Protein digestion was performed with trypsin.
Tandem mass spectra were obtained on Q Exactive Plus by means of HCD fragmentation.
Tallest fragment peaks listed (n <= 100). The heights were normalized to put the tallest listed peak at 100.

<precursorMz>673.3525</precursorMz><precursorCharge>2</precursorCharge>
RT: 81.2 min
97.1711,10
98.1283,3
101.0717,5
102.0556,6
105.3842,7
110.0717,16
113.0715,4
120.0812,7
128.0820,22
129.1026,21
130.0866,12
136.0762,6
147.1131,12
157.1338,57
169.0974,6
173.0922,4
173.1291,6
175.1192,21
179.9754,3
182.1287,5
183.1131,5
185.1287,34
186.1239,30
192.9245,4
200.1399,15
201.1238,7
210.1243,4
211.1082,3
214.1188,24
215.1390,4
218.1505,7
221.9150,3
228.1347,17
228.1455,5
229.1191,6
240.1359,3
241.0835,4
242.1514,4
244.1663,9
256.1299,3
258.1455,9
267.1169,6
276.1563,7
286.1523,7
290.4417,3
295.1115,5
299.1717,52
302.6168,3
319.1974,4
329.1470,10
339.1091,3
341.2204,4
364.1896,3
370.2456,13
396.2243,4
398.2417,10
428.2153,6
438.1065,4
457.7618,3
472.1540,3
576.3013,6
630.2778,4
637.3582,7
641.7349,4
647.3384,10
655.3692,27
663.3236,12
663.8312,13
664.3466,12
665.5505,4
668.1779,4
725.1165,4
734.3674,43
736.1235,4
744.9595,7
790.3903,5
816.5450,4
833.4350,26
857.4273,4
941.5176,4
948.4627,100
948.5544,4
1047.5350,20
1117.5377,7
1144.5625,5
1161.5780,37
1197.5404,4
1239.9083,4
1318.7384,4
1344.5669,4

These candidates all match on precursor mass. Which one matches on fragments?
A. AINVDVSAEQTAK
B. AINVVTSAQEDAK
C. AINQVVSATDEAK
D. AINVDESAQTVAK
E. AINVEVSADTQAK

Best fit: A
b and y ions matched: 13 for A, 8 for B, 6 for C, 9 for D and 8 for E.

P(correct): 99%
Labelled peaks:
| m/z | ion |
|---|---|
| 101.0717 | immonium Q |
| 102.0556 | immonium E |
| 129.1026 | y1-H2O |
| 130.0866 | y1-NH3 |
| 147.1131 | y1 |
| 157.1338 | a2 |
| 173.0922 | internal TA |
| 185.1287 | b2 |
| 186.1239 | internal NV-CO |
| 200.1399 | y2-H2O |
| 201.1238 | y2-NH3 |
| 214.1188 | internal NV |
| 218.1505 | y2 |
| 228.1347 | internal IN |
| 240.1359 | internal VSA-H2O |
| 258.1455 | internal VSA |
| 299.1717 | b3 |
| 319.1974 | y3 |
| 329.1470 | internal NVD |
| 370.2456 | a4 |
| 398.2417 | b4 |
| 428.2153 | internal NVDV |
| 576.3013 | y5 |
| 647.3384 | y6 |
| 664.3466 | p-H2O++ |
| 734.3674 | y7 |
| 833.4350 | y8 |
| 948.4627 | y9 |
| 1047.5350 | y10 |
| 1144.5625 | y11-NH3 |
| 1161.5780 | y11 |